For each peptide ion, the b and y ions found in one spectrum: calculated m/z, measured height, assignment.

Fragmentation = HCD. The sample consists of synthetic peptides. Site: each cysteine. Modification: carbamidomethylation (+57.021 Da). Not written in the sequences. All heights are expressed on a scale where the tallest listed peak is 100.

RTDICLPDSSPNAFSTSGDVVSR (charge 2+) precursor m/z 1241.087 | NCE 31
1510.71 [57] (y15+)
971.46 [100] (b8+)
460.29 [57] (y4+)
373.18 [57] (b3+)

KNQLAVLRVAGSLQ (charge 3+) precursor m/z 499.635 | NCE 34
1237.74 [5] (b12+)
675.91 [13] (b13++)
654.39 [3] (b6+)
619.37 [66] (b12++)
575.86 [13] (b11++)
555.32 [4] (b5+)
547.35 [6] (b10++)
511.83 [3] (b9++)
484.29 [4] (b4+)
462.29 [6] (b8++)
371.20 [4] (b3+)
260.16 [7] (y2+)
243.15 [5] (b2+)
147.08 [100] (y1+)

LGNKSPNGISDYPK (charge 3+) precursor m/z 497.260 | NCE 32
1077.52 [20] (y10+)
990.49 [42] (y9+)
893.44 [6] (y8+)
881.48 [1] (b9+)
779.39 [21] (y7+)
768.40 [23] (b8+)
722.37 [9] (y6+)
711.38 [3] (b7+)
688.84 [21] (y13++)
660.33 [5] (y12++)
609.29 [100] (y5+)
603.31 [9] (y11++)
597.34 [3] (b6+)
539.26 [2] (y10++)
522.26 [11] (y4+)
500.28 [18] (b5+)
495.75 [4] (y9++)
441.25 [2] (b9++)
413.25 [8] (b4+)
407.23 [35] (y3+)
384.70 [4] (b8++)
361.69 [2] (y6++)
356.19 [2] (b7++)
305.15 [2] (y5++)
299.17 [1] (b6++)
285.16 [3] (b3+)
244.17 [70] (y2+)
171.11 [21] (b2+)
147.11 [8] (y1+)

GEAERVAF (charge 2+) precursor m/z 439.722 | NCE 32
713.36 [13] (b7+)
692.37 [100] (y6+)
642.32 [7] (b6+)
621.34 [22] (y5+)
543.25 [13] (b5+)
492.29 [9] (y4+)
357.18 [7] (b7++)
258.11 [2] (b3+)
237.12 [8] (y2+)
187.07 [31] (b2+)
166.09 [41] (y1+)

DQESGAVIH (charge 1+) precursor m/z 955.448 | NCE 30
840.42 [9] (y8+)
800.38 [14] (b8+)
712.36 [8] (y7+)
687.29 [59] (b7+)
588.23 [100] (b6+)
583.32 [26] (y6+)
517.19 [9] (b5+)
496.29 [20] (y5+)
460.17 [9] (b4+)
439.27 [10] (y4+)
373.14 [22] (b3+)
368.23 [42] (y3+)
269.16 [93] (y2+)
244.09 [24] (b2+)
156.08 [93] (y1+)

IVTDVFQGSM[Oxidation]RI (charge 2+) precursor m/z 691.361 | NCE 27
1268.63 [8] (y11+)
1169.56 [100] (y10+)
1068.51 [28] (y9+)
953.49 [22] (y8+)
854.42 [97] (y7+)
803.43 [4] (b7+)
707.35 [45] (y6+)
675.37 [6] (b6+)
634.82 [5] (y11++)
625.81 [8] (b11++)
585.28 [18] (y10++)
579.29 [54] (y5+)
528.30 [19] (b5+)
522.27 [10] (y4+)
477.25 [4] (y8++)
435.24 [5] (y3+)
429.23 [33] (b4+)
427.71 [3] (y7++)
314.21 [10] (b3+)
288.20 [4] (y2+)
213.16 [56] (b2+)

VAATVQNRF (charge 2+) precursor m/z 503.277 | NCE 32
906.48 [50] (y8+)
835.44 [100] (y7+)
764.40 [61] (y6+)
663.36 [46] (y5+)
564.29 [56] (y4+)
436.23 [16] (y3+)
382.71 [2] (y6++)
343.20 [7] (b4+)
332.18 [6] (y5++)
322.19 [3] (y2+)
242.15 [13] (b3+)
171.11 [64] (b2+)
166.09 [6] (y1+)

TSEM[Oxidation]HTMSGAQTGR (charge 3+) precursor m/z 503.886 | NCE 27
1049.40 [4] (b10+)
978.37 [6] (b9+)
908.43 [12] (y9+)
834.31 [4] (b7+)
807.38 [15] (y8+)
704.80 [100] (y13++)
703.27 [12] (b6+)
676.34 [87] (y7+)
661.28 [65] (y12++)
602.22 [9] (b5+)
596.76 [23] (y11++)
589.31 [43] (y6+)
525.20 [9] (b10++)
523.25 [17] (y10++)
489.69 [4] (b9++)
461.25 [49] (y4+)
461.18 [4] (b8++)
404.19 [2] (y8++)
352.14 [8] (b6++)
338.67 [10] (y7++)
333.19 [34] (y3+)
232.14 [10] (y2+)
231.13 [9] (y4++)
189.09 [35] (b2+)
175.12 [8] (y1+)

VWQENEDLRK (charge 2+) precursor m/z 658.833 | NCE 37
1217.59 [8] (y9+)
1031.51 [87] (y8+)
903.45 [92] (y7+)
774.41 [44] (y6+)
660.37 [11] (y5+)
609.30 [8] (y9++)
543.26 [2] (b4+)
531.32 [19] (y4+)
516.26 [4] (y8++)
416.30 [100] (y3+)
414.21 [7] (b3+)
387.71 [2] (y6++)
303.21 [11] (y2+)
286.15 [47] (b2+)
147.11 [5] (y1+)

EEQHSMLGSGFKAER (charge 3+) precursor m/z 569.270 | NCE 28
964.52 [23] (y9+)
851.44 [42] (y8+)
794.42 [8] (y7+)
766.35 [7] (b14++)
742.28 [9] (b6+)
707.38 [31] (y6+)
660.33 [100] (y12++)
611.24 [8] (b5+)
591.80 [95] (y11++)
548.28 [38] (y10++)
524.21 [16] (b4+)
503.29 [33] (y4+)
426.22 [38] (y8++)
397.71 [29] (y7++)
375.20 [46] (y3+)
354.20 [20] (y6++)
325.68 [7] (y5++)
259.09 [15] (b2+)
252.15 [7] (y4++)
175.12 [30] (y1+)

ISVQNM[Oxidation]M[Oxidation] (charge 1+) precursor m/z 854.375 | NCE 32
689.33 [10] (b6+)
654.26 [10] (y5+)
555.19 [29] (y4+)
542.29 [13] (b5+)
428.25 [11] (b4+)
427.13 [100] (y3+)
313.09 [88] (y2+)
201.12 [17] (b2+)
166.05 [23] (y1+)